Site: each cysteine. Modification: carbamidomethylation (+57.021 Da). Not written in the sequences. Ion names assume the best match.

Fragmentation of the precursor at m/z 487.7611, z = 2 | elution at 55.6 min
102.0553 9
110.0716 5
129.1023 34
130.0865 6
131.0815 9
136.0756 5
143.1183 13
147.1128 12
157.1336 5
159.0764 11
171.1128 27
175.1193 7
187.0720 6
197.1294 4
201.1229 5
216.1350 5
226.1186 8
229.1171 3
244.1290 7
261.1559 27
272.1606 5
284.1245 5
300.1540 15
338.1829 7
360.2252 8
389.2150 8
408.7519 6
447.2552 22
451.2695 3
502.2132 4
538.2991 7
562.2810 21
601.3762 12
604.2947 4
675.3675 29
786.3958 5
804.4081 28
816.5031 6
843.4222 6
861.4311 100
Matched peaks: 147.1128: y1, 261.1559: y2, 360.2252: y3, 447.2552: y4, 562.2810: y5, 675.3675: y6, 338.1829: y6++, 804.4081: y7, 861.4311: y8, 171.1128: b2, 300.1540: b3, 129.1023: y1-H2O, 130.0865: y1-NH3, 244.1290: y2-NH3, 786.3958: y7-H2O, 843.4222: y8-H2O, 143.1183: a2, 272.1606: a3, 159.0764: internal-GE-CO, 187.0720: internal-GE, 201.1229: internal-LD-CO, 229.1171: internal-LD, 102.0553: Imm-E
Top candidate: IGELDSVNK
Match confidence: 0.99
Runners-up: nothing close
PTMs: none
Formula: C41H71N11O16
Theoretical neutral mass: 973.5080 Da
Share of listed intensity explained: 80%
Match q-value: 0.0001
Protein: Mitochondrial COX1 translation regulator PET309 (PET309, P32522)
Species: Saccharomyces cerevisiae

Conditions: The sample comes from Saccharomyces cerevisiae. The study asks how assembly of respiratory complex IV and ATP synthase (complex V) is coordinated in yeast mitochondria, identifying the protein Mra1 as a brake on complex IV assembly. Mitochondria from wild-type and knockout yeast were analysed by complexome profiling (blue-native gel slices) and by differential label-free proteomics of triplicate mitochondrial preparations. Mitochondria solubilised in digitonin for blue-native PAGE slices, or in Laemmli buffer for SDS-PAGE sections; in-gel tryptic digestion; nano-LC C18 reversed phase; Orbitrap Exploris 480, positive mode, data-dependent HCD MS/MS, label-free. Experimental condition: material: mitochondria. Proteolysis: trypsin. Spectra were acquired on Orbitrap Exploris 480.